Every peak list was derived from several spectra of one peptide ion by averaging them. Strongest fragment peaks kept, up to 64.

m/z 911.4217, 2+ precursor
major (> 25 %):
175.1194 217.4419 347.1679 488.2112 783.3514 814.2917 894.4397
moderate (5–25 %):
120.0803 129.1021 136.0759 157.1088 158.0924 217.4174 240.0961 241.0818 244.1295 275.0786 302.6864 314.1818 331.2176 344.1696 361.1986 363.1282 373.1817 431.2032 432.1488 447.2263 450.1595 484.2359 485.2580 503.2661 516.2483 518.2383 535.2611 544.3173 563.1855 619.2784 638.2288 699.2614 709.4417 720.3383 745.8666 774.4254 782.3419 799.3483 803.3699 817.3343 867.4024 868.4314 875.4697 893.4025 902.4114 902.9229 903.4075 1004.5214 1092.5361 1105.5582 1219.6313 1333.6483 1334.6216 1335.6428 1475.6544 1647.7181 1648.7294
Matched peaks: 175.1194 y1 +R; 347.1679 y3 +GD; 503.2661 y9^2; 1092.5361 y10 +S; 1334.6216 y12 +QN; 373.1817 b3 +RTD; 488.2112 b4 +D; 817.3343 b7 +QNS; 1475.6544 b13; 1647.7181 b15 +GD; 157.1088 y1-H2O; 158.0924 y1-NH3; 1648.7294 y15-NH3; 799.3483 b7-H2O; 902.4114 precursor-H2O^2; 902.9229 precursor-NH3^2; 544.3173 int. PLYIG; 136.0759 imm Y; 1335.6428 y12+i
First choice: RTDDQNSPLYIGN(+0.98)GDR
P(correct): 0.90
Share of listed intensity explained: 38%
Bonds covered: 6 of 15

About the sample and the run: Organism(s): Escherichia coli. The method of fragmentation was HCD.